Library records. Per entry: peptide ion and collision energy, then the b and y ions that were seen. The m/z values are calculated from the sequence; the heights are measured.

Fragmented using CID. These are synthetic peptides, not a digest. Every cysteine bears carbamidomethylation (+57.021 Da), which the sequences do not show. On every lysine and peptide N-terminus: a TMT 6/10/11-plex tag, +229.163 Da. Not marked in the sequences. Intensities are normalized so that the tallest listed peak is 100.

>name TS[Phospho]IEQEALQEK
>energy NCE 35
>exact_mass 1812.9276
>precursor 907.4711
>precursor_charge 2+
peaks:
1483.724  5 (y10)
1438.666  31 (b10)
1316.726  55 (y9)
1309.624  14 (b9)
1203.642  100 (y8)
1181.565  22 (b8)
1074.599  52 (y7)
1068.481  22 (b7)
997.444  33 (b6)
946.541  40 (y6)
868.401  36 (b5)
817.498  74 (y5)
746.461  40 (y4)
742.366  5 (y10(2+))
740.343  40 (b4)
633.377  41 (y3)
611.300  7 (b3)
602.325  5 (y8(2+))
505.318  29 (y2)
498.216  14 (b2)
473.774  9 (y6(2+))
376.276  59 (y1)
331.218  16 (b1)

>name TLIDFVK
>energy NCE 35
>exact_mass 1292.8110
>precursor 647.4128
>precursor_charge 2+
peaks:
963.608  17 (y6)
918.550  17 (b6)
850.524  22 (y5)
819.481  13 (b5)
737.440  36 (y4)
672.413  93 (b4)
622.413  100 (y3)
557.386  25 (b3)
475.344  12 (y2)
444.302  27 (b2)
376.276  30 (y1)
331.218  16 (b1)

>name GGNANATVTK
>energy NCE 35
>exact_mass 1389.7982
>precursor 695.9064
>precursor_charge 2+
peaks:
1104.621  11 (y9)
1047.600  3 (y8)
1015.537  44 (b9)
933.557  23 (y7)
914.489  41 (b8)
862.520  36 (y6)
815.421  30 (b7)
748.477  33 (y5)
714.373  18 (b6)
677.440  100 (y4)
643.336  48 (b5)
576.392  35 (y3)
552.814  5 (y9(2+))
529.293  18 (b4)
477.323  64 (y2)
467.282  3 (y7(2+))
458.256  27 (b3)
431.763  3 (y6(2+))
376.276  74 (y1)
374.742  2 (y5(2+))
344.213  6 (b2)
287.192  6 (b1)

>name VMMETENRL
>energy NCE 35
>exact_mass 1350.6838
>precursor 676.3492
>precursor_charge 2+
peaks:
1064.495  11 (b7)
1023.460  61 (y8)
950.452  100 (b6)
892.419  25 (y7)
821.410  24 (b5)
761.379  12 (y6)
720.362  74 (b4)
632.336  60 (y5)
610.802  86 (b8(2+))
591.320  23 (b3)
531.289  4 (y4)
460.279  29 (b2)
402.246  89 (y3)
329.239  35 (b1)
288.203  2 (y2)

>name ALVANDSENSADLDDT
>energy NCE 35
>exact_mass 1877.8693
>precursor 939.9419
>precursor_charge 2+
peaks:
1644.791  6 (b14)
1578.677  3 (y15)
1529.765  21 (b13)
1465.593  10 (y14)
1416.680  49 (b12)
1366.524  33 (y13)
1301.653  100 (b11)
1295.487  17 (y12)
1230.616  44 (b10)
1181.444  9 (y11)
1143.584  58 (b9)
1066.417  10 (y10)
1029.541  61 (b8)
979.385  14 (y9)
900.499  18 (b7)
850.342  37 (y8)
813.467  38 (b6)
736.300  21 (y7)
698.440  21 (b5)
649.268  21 (y6)
584.397  44 (b4)
578.230  34 (y5)
513.360  71 (b3)
463.203  17 (y4)
414.291  18 (b2)
350.119  5 (y3)
301.207  9 (b1)

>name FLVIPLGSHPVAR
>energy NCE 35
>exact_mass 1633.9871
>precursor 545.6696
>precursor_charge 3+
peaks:
1056.666  6 (b8)
969.633  2 (b7)
933.526  19 (y9)
912.612  3 (b6)
836.474  7 (y8)
730.945  2 (b12(2+))
723.390  26 (y7)
702.475  73 (b4)
695.426  1 (b11(2+))
666.368  6 (y6)
597.366  15 (b9(2+))
589.391  42 (b3)
579.336  8 (y5)
523.809  4 (y10(2+))
490.323  6 (b2)
467.267  100 (y9(2+))
442.277  44 (y4)
418.741  2 (y8(2+))
377.239  1 (b1)
362.198  9 (y7(2+))
333.688  2 (y6(2+))
290.172  3 (y5(2+))
246.156  1 (y2)